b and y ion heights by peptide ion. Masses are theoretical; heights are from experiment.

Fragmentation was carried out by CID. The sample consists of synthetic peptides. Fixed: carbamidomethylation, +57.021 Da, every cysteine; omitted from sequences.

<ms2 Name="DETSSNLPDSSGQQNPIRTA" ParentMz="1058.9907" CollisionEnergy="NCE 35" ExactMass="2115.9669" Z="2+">
<mz_array>346.124 347.204 433.157 460.288 520.189 536.281 557.341 634.231 637.310 671.383 685.837 742.379 747.316 799.400 799.442 842.916 844.368 886.432 927.501 936.956 959.395 963.943 984.522 1001.477 1014.467 1046.427 1071.554 1133.459 1158.586 1190.481 1273.613 1318.539 1370.666 1446.598 1483.750 1560.641 1597.793 1657.694 1684.825 1770.778 1771.857</mz_array>
<intensity_array>77 455 84 56 61 11 2239 287 3 1443 246 184 3586 823 823 617 127 905 421 1227 325 2349 1150 274 1713 138 818 281 1082 78 242 240 10000 562 853 1041 288 12 109 375 309</intensity_array>
<ann>"b3" "y3" "b4" "y4" "b5" "y10²⁺" "y5" "b6" "y12²⁺" "y6" "y13²⁺" "y14²⁺" "b7" "y15²⁺" "y7" "y16²⁺" "b8" "y17²⁺" "y8" "y18²⁺" "b9" "b18²⁺" "y9" "y19²⁺" "b19²⁺" "b10" "y10" "b11" "y11" "b12" "y12" "b13" "y13" "b14" "y14" "b15" "y15" "b16" "y16" "b17" "y17"</ann>
</ms2>

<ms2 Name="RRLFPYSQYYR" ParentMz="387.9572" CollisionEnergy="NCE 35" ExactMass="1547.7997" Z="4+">
<mz_array>157.108 169.595 175.119 191.792 224.143 251.126 278.498 287.185 307.508 313.210 315.156 338.182 350.194 358.672 404.549 417.243 426.294 440.203 458.903 460.759 488.730 501.246 524.788 562.264 573.362 606.320 629.304 670.415 696.857 716.336 833.478</mz_array>
<intensity_array>186 151 1826 13 98 1071 242 432 1295 140 1041 4114 2208 439 2150 5078 220 117 92 6289 297 10000 6211 3 41 347 534 7 3 46 3</intensity_array>
<ann>"b2²⁺" "y2²⁺" "y1" "b4³⁺" "b5³⁺" "y3²⁺" "b6³⁺" "b4²⁺" "b7³⁺" "b2" "y4²⁺" "y2" "b8³⁺" "y5²⁺" "b9³⁺" "b6²⁺" "b3" "y6²⁺" "b10³⁺" "b7²⁺" "y7²⁺" "y3" "b8²⁺" "y8²⁺" "b4" "b9²⁺" "y4" "b5" "y10²⁺" "y5" "b6"</ann>
</ms2>

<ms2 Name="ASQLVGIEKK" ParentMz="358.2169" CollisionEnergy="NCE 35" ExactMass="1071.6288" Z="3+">
<mz_array>138.108 147.113 159.076 202.629 259.171 275.208 287.135 287.682 337.216 393.758 400.219 404.250 457.787 463.769 499.287 501.303 517.334 556.309 574.356 669.393 673.424 786.508 798.436</mz_array>
<intensity_array>206 190 2024 22 145 682 184 859 1539 4602 485 367 10000 123 165 7056 97 160 978 15 224 73 66</intensity_array>
<ann>"y2²⁺" "y1" "b2" "y3²⁺" "y4²⁺" "y2" "b3" "y5²⁺" "y6²⁺" "y7²⁺" "b4" "y3" "y8²⁺" "b9²⁺" "b5" "y9²⁺" "y4" "b6" "y5" "b7" "y6" "y7" "b8"</ann>
</ms2>

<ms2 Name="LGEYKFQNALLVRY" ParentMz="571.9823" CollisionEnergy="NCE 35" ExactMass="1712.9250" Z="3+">
<mz_array>171.113 182.081 219.129 275.671 296.160 300.155 332.213 338.182 369.695 433.724 437.251 463.219 488.782 490.745 526.264 550.335 562.317 582.806 591.314 626.364 639.348 663.419 688.882 707.896 734.456 738.382 766.933 772.417 800.928 848.499 866.441 976.557 980.484 1051.521 1123.626 1164.605 1277.689</mz_array>
<intensity_array>258 582 11 436 88 651 404 678 89 499 5620 901 196 825 119 10000 130 2432 736 762 1570 7773 345 2520 905 476 2793 3093 3679 782 731 56 258 962 54 250 3</intensity_array>
<ann>"b2" "y1" "y3²⁺" "y4²⁺" "b5²⁺" "b3" "y5²⁺" "y2" "b6²⁺" "b7²⁺" "y3" "b4" "y8²⁺" "b8²⁺" "b9²⁺" "y4" "y9²⁺" "b10²⁺" "b5" "y10²⁺" "b11²⁺" "y5" "b12²⁺" "y11²⁺" "y6" "b6" "b13²⁺" "y12²⁺" "y13²⁺" "y7" "b7" "y8" "b8" "b9" "y9" "b10" "b11"</ann>
</ms2>